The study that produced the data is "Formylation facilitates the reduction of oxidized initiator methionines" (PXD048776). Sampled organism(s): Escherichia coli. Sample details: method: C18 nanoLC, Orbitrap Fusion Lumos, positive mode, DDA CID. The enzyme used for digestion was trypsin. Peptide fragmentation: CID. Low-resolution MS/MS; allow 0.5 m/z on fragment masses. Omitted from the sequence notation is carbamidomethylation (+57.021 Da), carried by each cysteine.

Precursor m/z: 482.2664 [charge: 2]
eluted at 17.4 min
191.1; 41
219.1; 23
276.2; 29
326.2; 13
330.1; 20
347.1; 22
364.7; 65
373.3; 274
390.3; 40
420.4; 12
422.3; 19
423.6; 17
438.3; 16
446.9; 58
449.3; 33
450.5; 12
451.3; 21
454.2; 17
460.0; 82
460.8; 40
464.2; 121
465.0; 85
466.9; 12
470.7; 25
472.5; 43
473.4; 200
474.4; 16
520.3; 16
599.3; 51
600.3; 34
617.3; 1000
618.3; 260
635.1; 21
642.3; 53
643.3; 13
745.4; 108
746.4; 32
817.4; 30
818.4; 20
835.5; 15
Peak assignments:
a(2): 191.1
b(2): 219.1
b(3): 347.1
y(7)^2: 373.3
y(8)^2: 446.9
y(4): 449.3
precursor-18^2: 473.4
y(6)-18: 599.3
y(6): 617.3
y(6) iso1: 618.3
y(7): 745.4
y(7) iso1: 746.4
b(8): 817.4
b(8) iso1: 818.4
Candidate sequences:
* AFKPASTNK 99%
Modifications: none
Chemical formula: C43H70N12O13
Calculated mass: 962.5185 Da
Precursor error: -0.3 ppm
Share of listed intensity explained: 72%
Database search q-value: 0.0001
Organism: Escherichia coli
Precursor neutral mass: 962.518 Da